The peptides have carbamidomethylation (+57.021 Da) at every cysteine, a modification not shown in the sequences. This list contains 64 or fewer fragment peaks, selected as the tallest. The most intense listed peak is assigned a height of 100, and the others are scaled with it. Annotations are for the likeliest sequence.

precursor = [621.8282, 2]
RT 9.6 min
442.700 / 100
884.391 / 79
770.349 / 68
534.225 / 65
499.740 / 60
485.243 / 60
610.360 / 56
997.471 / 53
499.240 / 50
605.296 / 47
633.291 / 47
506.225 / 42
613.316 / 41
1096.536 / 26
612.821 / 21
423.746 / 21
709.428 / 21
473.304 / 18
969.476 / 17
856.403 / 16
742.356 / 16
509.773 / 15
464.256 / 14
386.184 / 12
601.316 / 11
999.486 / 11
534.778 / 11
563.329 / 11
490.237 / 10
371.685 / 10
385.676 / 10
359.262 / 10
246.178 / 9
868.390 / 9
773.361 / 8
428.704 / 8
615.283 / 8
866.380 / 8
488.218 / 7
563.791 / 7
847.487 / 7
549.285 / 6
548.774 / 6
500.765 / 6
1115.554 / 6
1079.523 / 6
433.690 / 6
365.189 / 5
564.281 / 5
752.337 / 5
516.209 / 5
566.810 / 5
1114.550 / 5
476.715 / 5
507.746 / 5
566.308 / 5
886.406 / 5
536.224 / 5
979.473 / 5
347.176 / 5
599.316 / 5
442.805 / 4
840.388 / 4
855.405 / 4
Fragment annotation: {"y2": 246.178, "y3": 359.262, "y4": 473.304, "y5": 610.360, "y6": 709.428, "y7^2": 423.746, "y9^2": 509.773, "y10^2": 566.308, "b5": 534.225, "b6": 633.291, "b7": 770.349, "b7^2": 385.676, "b8": 884.391, "b8^2": 442.700, "b9": 997.471, "b9^2": 499.240, "b10": 1096.536, "b10^2": 548.774, "y9-18^2": 500.765, "b5-18": 516.209, "b6-18": 615.283, "b7-18": 752.337, "b8-18": 866.380, "b8-18^2": 433.690, "b9-18": 979.473, "b9-18^2": 490.237, "b10-17": 1079.523, "a6": 605.296, "a7": 742.356, "a9": 969.476, "parent-18^2": 612.821, "parent-17^2": 613.316, "HNL internal": 365.189, "VHNL internal": 464.256, "b9^2 13C": 499.740, "y10^2 13C": 566.810}
Candidate: (pyro)-ELGDHVHNLVK
Estimated probability: 0.90
Theoretical neutral mass: 1241.6517 Da
Matched intensity: 76%
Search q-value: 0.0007

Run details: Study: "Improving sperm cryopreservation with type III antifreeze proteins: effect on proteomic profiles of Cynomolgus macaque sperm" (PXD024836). Sample details: organism: Macaca fascicularis; material: sperm. Digestion of the proteins employed trypsin. Mass spectrometer used: timsTOF Pro.